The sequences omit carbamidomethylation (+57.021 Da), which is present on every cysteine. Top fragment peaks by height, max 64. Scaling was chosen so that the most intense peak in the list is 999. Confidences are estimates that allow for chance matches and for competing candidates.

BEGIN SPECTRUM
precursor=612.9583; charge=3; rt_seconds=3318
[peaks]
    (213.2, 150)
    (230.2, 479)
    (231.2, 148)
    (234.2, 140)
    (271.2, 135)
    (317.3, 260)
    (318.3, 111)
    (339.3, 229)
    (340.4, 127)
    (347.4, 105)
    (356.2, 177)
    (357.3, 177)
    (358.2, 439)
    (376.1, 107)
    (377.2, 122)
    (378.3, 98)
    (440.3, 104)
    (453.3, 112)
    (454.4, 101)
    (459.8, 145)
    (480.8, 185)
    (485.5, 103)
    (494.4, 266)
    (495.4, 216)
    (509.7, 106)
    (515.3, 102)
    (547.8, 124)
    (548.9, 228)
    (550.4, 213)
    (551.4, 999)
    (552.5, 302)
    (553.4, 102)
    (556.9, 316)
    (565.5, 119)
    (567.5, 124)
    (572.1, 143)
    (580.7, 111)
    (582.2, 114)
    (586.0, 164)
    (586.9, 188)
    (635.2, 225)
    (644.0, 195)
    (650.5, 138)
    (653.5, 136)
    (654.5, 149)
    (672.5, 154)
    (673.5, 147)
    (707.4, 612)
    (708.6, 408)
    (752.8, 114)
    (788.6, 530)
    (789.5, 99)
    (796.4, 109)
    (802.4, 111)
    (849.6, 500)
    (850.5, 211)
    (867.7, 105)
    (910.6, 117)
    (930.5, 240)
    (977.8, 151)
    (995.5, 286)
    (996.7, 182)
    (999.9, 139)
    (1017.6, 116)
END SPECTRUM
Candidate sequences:
1. NFDDYM[+15.9949]KSIGVGFATR | almost certain
Formula: C81H121N21O26S | Calculated mass: 1835.8512 Da | Cleavages seen: 10 of 15 | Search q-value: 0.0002 | Neutral mass: 1835.853 Da | Order not shown by the fragments: N1-F2, D4-M6, A14-R16
Interpreted peaks: a2 234.2 | y3 347.4 | b3 377.2 | y4 494.4 | y5 551.4 | y5+i 552.5 | b9-H2O^2 556.9 | b11^2 644.0 | y6 650.5 | b12^2 672.5 | y7 707.4 | y14^2 788.6 | b6 802.4 | b7 930.5 | b8 1017.6

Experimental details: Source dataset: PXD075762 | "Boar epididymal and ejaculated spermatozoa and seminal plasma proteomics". The sample is from Sus scrofa domesticus. Sample conditions: strain: Pietrain; material: epididymal spermatozoa; health: mature fertile; fraction: gel band 18; extract: SDS extraction, SDS-PAGE in-gel tryptic digest. The digest was prepared with trypsin. Fragment spectra were generated by CID and measured on LTQ Orbitrap Velos. Expect fragment mass errors of up to 0.5 m/z.